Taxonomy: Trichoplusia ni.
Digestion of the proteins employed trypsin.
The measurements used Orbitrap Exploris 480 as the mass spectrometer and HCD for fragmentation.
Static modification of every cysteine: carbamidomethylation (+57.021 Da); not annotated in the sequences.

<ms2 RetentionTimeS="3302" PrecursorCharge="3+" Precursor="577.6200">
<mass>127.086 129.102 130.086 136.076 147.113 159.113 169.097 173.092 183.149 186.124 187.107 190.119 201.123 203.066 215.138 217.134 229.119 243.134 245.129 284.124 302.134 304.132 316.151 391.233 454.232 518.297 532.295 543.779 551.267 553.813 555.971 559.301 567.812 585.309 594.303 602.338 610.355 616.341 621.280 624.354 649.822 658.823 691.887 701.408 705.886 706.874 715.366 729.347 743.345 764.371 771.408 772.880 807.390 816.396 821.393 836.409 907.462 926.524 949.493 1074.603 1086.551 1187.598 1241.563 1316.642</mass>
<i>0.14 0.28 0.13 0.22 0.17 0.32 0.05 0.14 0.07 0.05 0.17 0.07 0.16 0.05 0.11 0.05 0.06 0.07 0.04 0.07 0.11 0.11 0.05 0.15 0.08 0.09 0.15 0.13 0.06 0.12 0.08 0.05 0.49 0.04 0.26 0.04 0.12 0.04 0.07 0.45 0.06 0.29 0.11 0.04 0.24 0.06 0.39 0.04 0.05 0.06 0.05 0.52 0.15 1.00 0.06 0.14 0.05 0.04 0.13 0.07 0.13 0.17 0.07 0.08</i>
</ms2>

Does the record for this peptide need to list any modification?
Negative.

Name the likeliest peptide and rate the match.
  VSDIETHIRECPFK, probability 99%

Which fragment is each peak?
{"816.396": "y13++", "772.880": "y12++", "715.366": "y11++", "159.113": "a2", "658.823": "y10++", "129.102": "y1-H2O", "594.303": "y9++", "187.107": "b2", "1187.598": "y9", "147.113": "y1", "201.123": "internal DI-CO", "391.233": "y3", "807.390": "y13-H2O++", "836.409": "y6", "543.779": "y8++", "949.493": "y7", "130.086": "y1-NH3", "1086.551": "y8", "302.134": "b3", "215.138": "internal IE-CO", "1316.642": "y10", "243.134": "internal IE", "284.124": "b3-H2O", "551.267": "y4", "649.822": "y10-H2O++", "229.119": "internal DI", "217.134": "internal PF-CO", "203.066": "internal SD", "316.151": "internal SDI", "169.097": "b2-H2O", "245.129": "internal PF"}

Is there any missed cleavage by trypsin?
1 in total, after R9.

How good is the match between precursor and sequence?
Referenced to the computed m/z of 577.6225, the error is -4.4 ppm.